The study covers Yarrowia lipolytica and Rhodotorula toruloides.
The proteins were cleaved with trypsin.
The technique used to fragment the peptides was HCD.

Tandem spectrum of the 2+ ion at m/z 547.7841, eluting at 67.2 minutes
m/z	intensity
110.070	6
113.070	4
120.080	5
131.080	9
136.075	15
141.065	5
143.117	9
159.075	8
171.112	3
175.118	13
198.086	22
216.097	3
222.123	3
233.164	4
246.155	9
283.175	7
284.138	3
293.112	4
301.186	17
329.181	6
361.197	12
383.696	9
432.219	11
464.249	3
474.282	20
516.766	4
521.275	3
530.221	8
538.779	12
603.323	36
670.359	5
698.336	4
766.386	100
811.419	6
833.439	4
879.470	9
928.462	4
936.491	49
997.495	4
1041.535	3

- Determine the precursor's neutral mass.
  The expression (m/z − 1.00728) × 2 evaluates to 1093.554 Da.

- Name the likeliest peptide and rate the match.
  GTGLYELWR (99%)

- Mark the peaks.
  175.118 (y(1)); 361.197 (y(2)); 474.282 (y(3)); 603.323 (y(4)); 766.386 (y(5)); 383.696 (y(5)²⁺); 879.470 (y(6)); 936.491 (y(7)); 159.075 (b(2)); 216.097 (b(3)); 329.181 (b(4)); 141.065 (b(2)-H2O); 198.086 (b(3)-H2O); 131.080 (a(2)); 301.186 (a(4)); 538.779 (p-H2O²⁺); 143.117 (GL-CO internal); 171.112 (GL internal); 293.112 (YE internal); 136.075 (immonium Y)

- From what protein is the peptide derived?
  Elongator complex protein 3 (FGENESH: predicted gene_7.82, A0A0K3CKV5, Rhodotorula toruloides), residues 323 to 331 (other genes whose proteins hold it: 3).

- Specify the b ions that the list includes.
  b2, b3 and b4.

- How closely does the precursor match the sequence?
  The error is -1.8 ppm relative to the theoretical m/z of 547.7851.